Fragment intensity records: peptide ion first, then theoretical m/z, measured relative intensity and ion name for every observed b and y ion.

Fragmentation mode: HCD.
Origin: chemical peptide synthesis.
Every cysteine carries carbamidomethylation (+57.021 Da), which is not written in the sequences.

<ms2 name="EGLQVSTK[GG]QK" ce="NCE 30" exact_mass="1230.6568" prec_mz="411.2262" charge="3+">
<Mz>147.113 187.071 275.171 309.682 353.198 402.732 428.214 517.309 527.282 618.357 705.389 715.362 804.457</Mz>
<intensity>27 12 39 11 24 7 21 81 9 88 100 4 16</intensity>
<label>"y1" "b2" "y2" "y4++" "y5++" "y6++" "b4" "y3" "b5" "y4" "y5" "b7" "y6"</label>
</ms2>

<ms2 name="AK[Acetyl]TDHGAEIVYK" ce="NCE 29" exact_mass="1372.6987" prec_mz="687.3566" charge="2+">
<Mz>147.113 242.150 310.176 343.198 409.245 426.696 458.225 458.748 483.238 516.261 522.329 532.772 566.785 595.283 651.371 651.838 652.305 723.342 779.430 852.385 916.489 965.469 1031.516 1064.537 1132.563 1227.600</Mz>
<intensity>45 40 100 11 21 14 4 12 14 4 13 5 32 17 4 21 8 10 30 52 22 70 14 91 39 21</intensity>
<label>"y1" "b2" "y2" "b3" "y3" "b8++" "b4" "y8++" "b9++" "y9++" "y4" "b10++" "y10++" "b5" "y5" "y11++" "b6" "b7" "y7" "b8" "y8" "b9" "y9" "b10" "y10" "b11"</label>
</ms2>

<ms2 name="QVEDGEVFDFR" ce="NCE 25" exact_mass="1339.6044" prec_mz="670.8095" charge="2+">
<Mz>175.119 228.134 322.187 357.177 437.214 472.204 529.225 557.246 584.283 606.780 658.268 683.351 757.336 812.394 869.415 984.442 1019.432 1113.485 1212.553</Mz>
<intensity>7 31 70 9 28 5 1 5 75 2 5 69 3 12 48 54 5 100 7</intensity>
<label>"y1" "b2" "y2" "b3" "y3" "b4" "b5" "y9++" "y4" "y10++" "b6" "y5" "b7" "y6" "y7" "y8" "b9" "y9" "y10"</label>
</ms2>